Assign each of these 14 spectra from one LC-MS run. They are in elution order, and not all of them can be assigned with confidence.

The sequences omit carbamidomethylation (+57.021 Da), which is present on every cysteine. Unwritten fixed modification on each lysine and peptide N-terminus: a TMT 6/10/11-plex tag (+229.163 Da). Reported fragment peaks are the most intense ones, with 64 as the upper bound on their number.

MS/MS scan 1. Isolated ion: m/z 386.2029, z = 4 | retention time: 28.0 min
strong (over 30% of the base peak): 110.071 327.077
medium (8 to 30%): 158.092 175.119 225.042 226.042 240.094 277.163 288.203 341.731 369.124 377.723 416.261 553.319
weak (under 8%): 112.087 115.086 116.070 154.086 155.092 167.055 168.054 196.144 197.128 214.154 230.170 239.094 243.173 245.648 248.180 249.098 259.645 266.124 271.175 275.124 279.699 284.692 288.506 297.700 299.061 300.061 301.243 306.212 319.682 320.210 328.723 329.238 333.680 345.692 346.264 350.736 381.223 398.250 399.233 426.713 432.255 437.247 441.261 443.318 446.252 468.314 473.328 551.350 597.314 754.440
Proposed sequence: VRT[Phospho]ADHHQLR, probability 0.99
Precursor mass error: -0.1 ppm
Fragment annotation: 175.12: y1 | 288.20: y2 | 416.26: y3 | 553.32: y4 | 277.16: y4(2+) | 345.69: y5(2+) | 329.24: b1 | 243.17: b2(2+) | 333.68: b3(2+) | 426.71: b5(2+) | 158.09: y1-NH3 | 271.18: y2-NH3 | 398.25: y3-H2O | 399.23: y3-NH3 | 468.31: b2-NH3 | 284.69: b3-H3PO4(2+) | 320.21: b4-H3PO4(2+) | 754.44: b5-H3PO4 | 377.72: b5-H3PO4(2+) | 446.25: b6-H3PO4(2+) | 301.24: a1 | 266.12: int. HQ | 275.12: int. HH | 110.07: immonium H | 112.09: immonium R-NH3 | 230.17: tag ion

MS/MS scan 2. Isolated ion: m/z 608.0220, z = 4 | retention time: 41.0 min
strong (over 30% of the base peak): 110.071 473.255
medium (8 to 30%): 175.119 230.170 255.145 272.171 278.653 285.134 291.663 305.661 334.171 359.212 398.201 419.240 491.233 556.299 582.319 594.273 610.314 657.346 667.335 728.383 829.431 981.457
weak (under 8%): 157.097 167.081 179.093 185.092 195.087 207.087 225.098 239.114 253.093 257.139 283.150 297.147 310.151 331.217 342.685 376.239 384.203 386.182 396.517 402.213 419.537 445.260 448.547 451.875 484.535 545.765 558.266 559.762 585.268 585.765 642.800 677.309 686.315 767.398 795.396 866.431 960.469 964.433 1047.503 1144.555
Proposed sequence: ENHGQADHS[Phospho]PSMTATHFPR, probability 0.99
Precursor mass error: +0.3 ppm
Fragment annotation: 175.12: y1 | 272.17: y2 | 419.24: y3 | 556.30: y4 | 278.65: y4(2+) | 657.35: y5 | 728.38: y6 | 829.43: y7 | 960.47: y8 | 1047.50: y9 | 1144.56: y10 | 359.21: b1 | 473.26: b2 | 610.31: b3 | 305.66: b3(2+) | 667.34: b4 | 334.17: b4(2+) | 795.40: b5 | 398.20: b5(2+) | 866.43: b6 | 981.46: b7 | 491.23: b7(2+) | 559.76: b8(2+) | 255.15: y2-NH3 | 402.21: y3-NH3 | 297.15: b3-NH3(2+) | 964.43: b7-NH3 | 594.27: b9-H3PO4(2+) | 642.80: b10-H3PO4(2+) | 686.32: b11-H3PO4(2+) | 331.22: a1 | 445.26: a2 | 582.32: a3 | 767.40: a5 | 157.10: int. PS-CO | 167.08: int. PS-H2O | 185.09: int. PS | 195.09: int. HG | 225.10: int. DH-CO | 239.11: int. TH | 253.09: int. DH | 257.14: int. HF-CO | 285.13: int. HF | 310.15: int. ATH | 386.18: int. THF | 110.07: immonium H | 230.17: tag ion

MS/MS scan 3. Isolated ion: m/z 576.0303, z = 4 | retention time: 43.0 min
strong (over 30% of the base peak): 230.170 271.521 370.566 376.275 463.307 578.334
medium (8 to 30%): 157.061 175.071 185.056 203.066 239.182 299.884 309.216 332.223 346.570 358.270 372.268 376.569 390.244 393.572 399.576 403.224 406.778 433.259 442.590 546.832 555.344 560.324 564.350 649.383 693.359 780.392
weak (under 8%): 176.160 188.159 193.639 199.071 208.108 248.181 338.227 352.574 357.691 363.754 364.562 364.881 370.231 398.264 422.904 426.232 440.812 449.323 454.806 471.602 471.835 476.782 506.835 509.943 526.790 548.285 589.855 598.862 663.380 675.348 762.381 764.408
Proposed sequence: RKS[Phospho]LSDS[Phospho]ESDDSK, probability 0.70; alternatively RKSLS[Phospho]DS[Phospho]ESDDSK, probability 0.15; alternatively RKS[Phospho]LSDSES[Phospho]DDSK, probability 0.10
These differ only in where the modification sits.
Fragment annotation under the best match: 376.28: y1 | 463.31: y2 | 578.33: y3 | 693.36: y4 | 780.39: y5 | 193.64: b1(2+) | 372.27: b2(2+) | 560.32: y3-H2O | 675.35: y4-H2O | 762.38: y5-H2O | 363.75: b2-NH3(2+) | 406.78: b3-H3PO4(2+) | 506.84: b5-H3PO4(2+) | 564.35: b6-H3PO4(2+) | 230.17: tag ion

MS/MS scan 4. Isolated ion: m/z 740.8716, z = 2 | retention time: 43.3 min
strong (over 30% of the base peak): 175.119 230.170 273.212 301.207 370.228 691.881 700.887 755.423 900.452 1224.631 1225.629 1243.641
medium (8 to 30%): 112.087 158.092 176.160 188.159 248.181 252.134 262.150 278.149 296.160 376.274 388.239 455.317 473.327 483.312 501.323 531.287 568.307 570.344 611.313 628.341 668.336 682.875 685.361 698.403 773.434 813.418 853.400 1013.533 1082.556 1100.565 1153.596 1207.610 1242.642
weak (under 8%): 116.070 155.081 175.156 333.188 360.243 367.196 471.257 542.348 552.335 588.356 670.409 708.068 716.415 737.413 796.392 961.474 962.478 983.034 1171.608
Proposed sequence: AS[Phospho]ISQGPPTASR, probability 0.90; alternatively ASIS[Phospho]QGPPTASR, probability 0.10
These differ only in where the modification sits.
Precursor mass error: +0.1 ppm
Fragment annotation under the best match: 175.12: y1 | 262.15: y2 | 333.19: y3 | 531.29: y5 | 628.34: y6 | 685.36: y7 | 813.42: y8 | 900.45: y9 | 1013.53: y10 | 301.21: b1 | 853.40: b6 | 158.09: y1-NH3 | 611.31: y6-NH3 | 668.34: y7-NH3 | 1082.56: y11-H3PO4 | 370.23: b2-H3PO4 | 483.31: b3-H3PO4 | 570.34: b4-H3PO4 | 698.40: b5-H3PO4 | 755.42: b6-H3PO4 | 273.21: a1 | 691.88: precursor-H3PO4(2+) | 155.08: int. GP | 252.13: int. GPP | 278.15: int. PPT-H2O | 296.16: int. PPT | 367.20: int. PPTA | 112.09: immonium R-NH3 | 230.17: tag ion

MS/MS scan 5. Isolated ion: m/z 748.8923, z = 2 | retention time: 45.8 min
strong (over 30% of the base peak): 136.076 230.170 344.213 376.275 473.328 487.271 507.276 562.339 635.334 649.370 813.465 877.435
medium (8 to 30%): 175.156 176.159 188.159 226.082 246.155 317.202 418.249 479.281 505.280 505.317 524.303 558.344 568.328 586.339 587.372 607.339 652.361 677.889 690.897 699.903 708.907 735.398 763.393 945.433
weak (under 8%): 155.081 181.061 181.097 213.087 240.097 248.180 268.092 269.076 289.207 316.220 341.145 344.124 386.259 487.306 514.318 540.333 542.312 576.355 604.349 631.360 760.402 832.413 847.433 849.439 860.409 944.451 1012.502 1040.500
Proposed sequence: STS[Phospho]VPENPK, probability 0.95
Precursor mass error: +0.8 ppm
Fragment annotation: 376.28: y1 | 473.33: y2 | 587.37: y3 | 813.47: y5 | 317.20: b1 | 418.25: b2 | 487.27: b3-H3PO4 | 586.34: b4-H3PO4 | 289.21: a1 | 699.90: precursor-H3PO4(2+) | 341.15: int. PEN | 230.17: tag ion

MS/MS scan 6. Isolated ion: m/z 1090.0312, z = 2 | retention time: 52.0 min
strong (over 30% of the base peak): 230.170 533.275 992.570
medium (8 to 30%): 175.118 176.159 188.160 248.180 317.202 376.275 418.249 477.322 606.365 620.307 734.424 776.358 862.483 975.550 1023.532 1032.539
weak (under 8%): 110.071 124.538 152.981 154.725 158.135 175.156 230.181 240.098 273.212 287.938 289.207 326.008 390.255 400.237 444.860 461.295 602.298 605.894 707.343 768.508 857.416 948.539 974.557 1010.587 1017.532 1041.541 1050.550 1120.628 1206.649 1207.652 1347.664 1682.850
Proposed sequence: STDSSS[Phospho]VSGSLQQETK, probability 0.90; alternatively STDSS[Phospho]SVSGSLQQETK, probability 0.05
These differ only in where the modification sits.
Precursor mass error: +0.9 ppm
Fragment annotation under the best match: 376.28: y1 | 477.32: y2 | 606.37: y3 | 734.42: y4 | 862.48: y5 | 1206.65: y9 | 317.20: b1 | 418.25: b2 | 533.28: b3 | 620.31: b4 | 707.34: b5 | 400.24: b2-H2O | 602.30: b4-H2O | 776.36: b6-H3PO4 | 1347.66: b12-H3PO4 | 289.21: a1 | 390.26: a2 | 230.17: tag ion | 1207.65: y9 iso1

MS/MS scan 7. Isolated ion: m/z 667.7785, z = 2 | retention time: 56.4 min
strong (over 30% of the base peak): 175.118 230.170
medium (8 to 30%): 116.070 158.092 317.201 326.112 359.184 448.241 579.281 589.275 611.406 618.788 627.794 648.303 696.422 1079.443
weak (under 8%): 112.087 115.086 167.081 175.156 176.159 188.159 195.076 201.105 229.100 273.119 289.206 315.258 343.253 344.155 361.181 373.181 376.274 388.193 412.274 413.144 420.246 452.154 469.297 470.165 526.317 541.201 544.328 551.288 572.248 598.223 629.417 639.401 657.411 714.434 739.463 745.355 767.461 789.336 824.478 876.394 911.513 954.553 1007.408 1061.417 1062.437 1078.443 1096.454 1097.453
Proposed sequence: SMMS[Phospho]PMADR, probability 0.99
Precursor mass error: -0.6 ppm
Fragment annotation: 175.12: y1 | 361.18: y3 | 589.28: y5 | 317.20: b1 | 448.24: b2 | 579.28: b3 | 158.09: y1-NH3 | 273.12: y2-NH3 | 344.16: y3-NH3 | 572.25: y5-NH3 | 789.34: y7-H3PO4 | 648.30: b4-H3PO4 | 745.36: b5-H3PO4 | 876.39: b6-H3PO4 | 289.21: a1 | 420.25: a2 | 551.29: a3 | 618.79: precursor-H3PO4(2+) | 201.11: int. PM-CO | 229.10: int. PM | 112.09: immonium R-NH3 | 230.17: tag ion

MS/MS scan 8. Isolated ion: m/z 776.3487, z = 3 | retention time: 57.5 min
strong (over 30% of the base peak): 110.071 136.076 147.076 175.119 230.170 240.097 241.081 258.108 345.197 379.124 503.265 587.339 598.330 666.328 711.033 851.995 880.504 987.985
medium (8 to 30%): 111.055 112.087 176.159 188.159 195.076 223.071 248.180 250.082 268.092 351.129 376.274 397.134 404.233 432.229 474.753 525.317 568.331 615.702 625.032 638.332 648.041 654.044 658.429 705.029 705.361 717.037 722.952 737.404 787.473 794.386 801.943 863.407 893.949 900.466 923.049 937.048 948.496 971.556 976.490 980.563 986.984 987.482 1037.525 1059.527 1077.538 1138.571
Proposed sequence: DSAYQS[Phospho]ITHYRPVS[Phospho]ASR, probability 0.25; alternatively DSAYQS[Phospho]ITHYRPVSAS[Phospho]R, probability 0.20; alternatively DSAYQSITHY[Phospho]RPVSAS[Phospho]R, probability 0.20; alternatively DSAYQSITHY[Phospho]RPVS[Phospho]ASR, probability 0.15
These differ only in where the modification sits.
Fragment annotation under the best match: 175.12: y1 | 345.20: b1 | 432.23: b2 | 503.27: b3 | 666.33: b4 | 794.39: b5 | 598.33: y6-H3PO4 | 863.41: b6-H3PO4 | 976.49: b7-H3PO4 | 1077.54: b8-H3PO4 | 404.23: a2 | 638.33: a4 | 110.07: immonium H | 112.09: immonium R-NH3 | 136.08: immonium Y | 230.17: tag ion

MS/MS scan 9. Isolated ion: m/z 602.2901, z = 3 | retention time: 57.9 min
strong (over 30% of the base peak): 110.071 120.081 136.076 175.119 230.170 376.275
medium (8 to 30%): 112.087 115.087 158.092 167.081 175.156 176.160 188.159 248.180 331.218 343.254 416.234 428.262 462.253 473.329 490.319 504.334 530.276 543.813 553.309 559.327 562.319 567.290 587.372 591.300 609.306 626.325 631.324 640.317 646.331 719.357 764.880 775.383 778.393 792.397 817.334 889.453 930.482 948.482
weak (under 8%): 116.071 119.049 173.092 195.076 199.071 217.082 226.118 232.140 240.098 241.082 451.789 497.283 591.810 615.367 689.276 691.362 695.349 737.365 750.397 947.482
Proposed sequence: S[Phospho]YEQVPPQGFTSR, probability 0.95
Precursor mass error: +4.9 ppm
Fragment annotation: 175.12: y1 | 567.29: y5 | 695.35: y6 | 792.40: y7 | 889.45: y8 | 689.28: b3 | 817.33: b4 | 158.09: y1-NH3 | 462.25: b2-H3PO4 | 591.30: b3-H3PO4 | 719.36: b4-H3PO4 | 112.09: immonium R-NH3 | 120.08: immonium F | 136.08: immonium Y | 230.17: tag ion

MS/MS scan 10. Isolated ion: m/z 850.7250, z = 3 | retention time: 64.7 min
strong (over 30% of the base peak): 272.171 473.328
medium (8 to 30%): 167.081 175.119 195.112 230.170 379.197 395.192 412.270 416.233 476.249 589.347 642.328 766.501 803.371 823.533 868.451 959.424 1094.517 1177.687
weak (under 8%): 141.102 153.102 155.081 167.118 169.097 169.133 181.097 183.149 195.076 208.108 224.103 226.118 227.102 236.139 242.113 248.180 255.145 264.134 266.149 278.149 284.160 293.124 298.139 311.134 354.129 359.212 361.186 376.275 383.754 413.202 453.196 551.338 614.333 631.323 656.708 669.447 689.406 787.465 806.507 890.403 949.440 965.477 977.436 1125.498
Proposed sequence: ADGGTGDSSPS[Phospho]PGSSLPSPLSDPR, probability 0.30; alternatively ADGGTGDSSPSPGSS[Phospho]LPSPLSDPR, probability 0.30; alternatively ADGGTGDSSPSPGS[Phospho]SLPSPLSDPR, probability 0.25
These differ only in where the modification sits.
Fragment annotation under the best match: 175.12: y1 | 272.17: y2 | 868.45: y8 | 416.23: b2 | 631.32: b5 | 803.37: b7 | 890.40: b8 | 977.44: b9 | 255.15: y2-NH3 | 959.42: b9-H2O | 949.44: a9 | 224.10: int. PGS-H2O | 242.11: int. PGS | 413.20: int. PLSD | 230.17: tag ion

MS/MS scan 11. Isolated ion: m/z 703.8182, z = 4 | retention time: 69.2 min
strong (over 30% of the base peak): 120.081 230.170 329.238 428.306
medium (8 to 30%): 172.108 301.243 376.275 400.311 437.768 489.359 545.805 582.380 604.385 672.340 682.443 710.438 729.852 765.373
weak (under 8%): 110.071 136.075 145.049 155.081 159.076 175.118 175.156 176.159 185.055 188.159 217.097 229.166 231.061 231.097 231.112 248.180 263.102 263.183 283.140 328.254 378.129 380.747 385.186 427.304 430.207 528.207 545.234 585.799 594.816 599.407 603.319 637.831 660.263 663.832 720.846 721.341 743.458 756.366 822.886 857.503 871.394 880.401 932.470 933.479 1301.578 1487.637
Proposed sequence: VVPGQFDDADS[Phospho]S[Phospho]DSENRDLK, probability 0.98
Precursor mass error: +1.1 ppm
Fragment annotation: 376.28: y1 | 489.36: y2 | 604.39: y3 | 380.75: y4(2+) | 437.77: y5(2+) | 545.81: y7(2+) | 603.32: y8(2+) | 329.24: b1 | 428.31: b2 | 582.38: b4 | 710.44: b5 | 857.50: b6 | 743.46: y4-NH3 | 637.83: y9-H3PO4(2+) | 301.24: a1 | 400.31: a2 | 682.44: a5 | 155.08: int. PG | 231.06: int. DD | 263.10: int. FD | 283.14: int. PGQ | 378.13: int. FDD | 430.21: int. PGQF | 545.23: int. PGQFD | 660.26: int. PGQFDD | 120.08: immonium F | 230.17: tag ion

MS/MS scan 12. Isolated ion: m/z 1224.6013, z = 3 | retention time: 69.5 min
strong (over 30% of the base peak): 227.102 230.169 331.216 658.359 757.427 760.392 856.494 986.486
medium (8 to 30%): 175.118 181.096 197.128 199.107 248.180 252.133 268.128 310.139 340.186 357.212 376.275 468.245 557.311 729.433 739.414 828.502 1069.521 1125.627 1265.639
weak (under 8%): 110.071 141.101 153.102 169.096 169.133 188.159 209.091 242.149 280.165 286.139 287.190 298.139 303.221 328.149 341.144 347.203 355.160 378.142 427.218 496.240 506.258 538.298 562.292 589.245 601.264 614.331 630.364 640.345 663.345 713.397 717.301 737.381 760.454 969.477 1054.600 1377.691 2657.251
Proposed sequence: TPETVVPTAPELQPSTSTDQPVT[Phospho]PEPTSQATR, probability 0.90
Precursor mass error: +0.1 ppm
Fragment annotation: 175.12: y1 | 347.20: y3 | 562.29: y5 | 663.35: y6 | 760.39: y7 | 986.49: y9 | 331.22: b1 | 557.31: b3 | 658.36: b4 | 757.43: b5 | 856.49: b6 | 1054.60: b8 | 1125.63: b9 | 1069.52: y10-H3PO4 | 1265.64: y12-H3PO4 | 640.35: b4-H2O | 739.41: b5-H2O | 303.22: a1 | 630.36: a4 | 729.43: a5 | 828.50: a6 | 141.10: int. AP-CO | 169.10: int. AP | 169.13: int. VP-CO | 181.10: int. PT-H2O | 197.13: int. VP | 199.11: int. PT | 209.09: int. PE-H2O | 227.10: int. PE | 242.15: int. LQ | 268.13: int. PST-H2O | 286.14: int. PST | 298.14: int. APE | 310.14: int. PET-H2O | 328.15: int. PET | 340.19: int. PEL | 341.14: int. DQP | 378.14: int. PVT[Phospho] | 427.22: int. PETV | 468.25: int. PELQ | 496.24: int. PTAPE | 589.25: int. PSTSTD | 230.17: tag ion

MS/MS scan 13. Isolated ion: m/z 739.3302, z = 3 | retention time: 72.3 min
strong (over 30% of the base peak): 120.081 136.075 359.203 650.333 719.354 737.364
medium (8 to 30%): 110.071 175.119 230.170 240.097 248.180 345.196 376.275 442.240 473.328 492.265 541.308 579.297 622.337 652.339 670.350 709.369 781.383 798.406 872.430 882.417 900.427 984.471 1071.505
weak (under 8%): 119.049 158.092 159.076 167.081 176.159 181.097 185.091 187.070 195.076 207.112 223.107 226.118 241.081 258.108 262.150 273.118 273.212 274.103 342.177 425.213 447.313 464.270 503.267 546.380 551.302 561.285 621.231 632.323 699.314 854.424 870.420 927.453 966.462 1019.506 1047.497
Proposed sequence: DFSASYFSGEQEVT[Phospho]PSR, probability 0.99
Precursor mass error: +0.6 ppm
Fragment annotation: 175.12: y1 | 262.15: y2 | 359.20: y3 | 345.20: b1 | 492.27: b2 | 579.30: b3 | 650.33: b4 | 737.36: b5 | 900.43: b6 | 1047.50: b7 | 158.09: y1-NH3 | 342.18: y3-NH3 | 442.24: y4-H3PO4 | 541.31: y5-H3PO4 | 670.35: y6-H3PO4 | 798.41: y7-H3PO4 | 927.45: y8-H3PO4 | 984.47: y9-H3PO4 | 1071.51: y10-H3PO4 | 561.29: b3-H2O | 632.32: b4-H2O | 719.35: b5-H2O | 882.42: b6-H2O | 464.27: a2 | 551.30: a3 | 622.34: a4 | 709.37: a5 | 872.43: a6 | 1019.51: a7 | 159.08: int. SA | 167.08: int. PS-H2O | 185.09: int. PS | 187.07: int. GE | 240.10: int. EQ-H2O | 258.11: int. EQ | 274.10: int. SGE | 120.08: immonium F | 136.08: immonium Y | 230.17: tag ion

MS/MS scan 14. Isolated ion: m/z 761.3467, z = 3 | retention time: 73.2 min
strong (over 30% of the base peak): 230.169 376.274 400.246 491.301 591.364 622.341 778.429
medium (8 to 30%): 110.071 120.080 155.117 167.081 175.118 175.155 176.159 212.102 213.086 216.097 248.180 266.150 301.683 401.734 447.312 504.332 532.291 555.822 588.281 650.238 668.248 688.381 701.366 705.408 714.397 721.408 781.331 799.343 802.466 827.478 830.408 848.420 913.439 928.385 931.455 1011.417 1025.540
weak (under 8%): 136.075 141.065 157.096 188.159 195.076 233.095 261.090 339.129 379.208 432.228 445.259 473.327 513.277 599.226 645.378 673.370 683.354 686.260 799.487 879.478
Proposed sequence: SDS[Phospho]SLETMENTGVMDK, probability 0.90
Precursor mass error: -3.4 ppm
Fragment annotation: 376.27: y1 | 491.30: y2 | 622.34: y3 | 721.41: y4 | 778.43: y5 | 879.48: y6 | 432.23: b2 | 599.23: b3 | 686.26: b4 | 799.34: b5 | 928.39: b6 | 588.28: b4-H3PO4 | 668.25: b4-H2O | 701.37: b5-H3PO4 | 781.33: b5-H2O | 830.41: b6-H3PO4 | 931.46: b7-H3PO4 | 1011.42: b7-H2O | 157.10: int. GV | 216.10: int. NT | 233.10: int. TM | 261.09: int. ME | 230.17: tag ion

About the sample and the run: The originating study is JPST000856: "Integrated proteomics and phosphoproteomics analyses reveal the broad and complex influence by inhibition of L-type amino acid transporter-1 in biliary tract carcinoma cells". Sample: Homo sapiens. Recorded for this sample: strain: KKU-213; material: biliary tract cancer cells; extract: IMAC phosphopeptide enrichment. Protease for the digest: trypsin. The mass spectrometer was Q Exactive.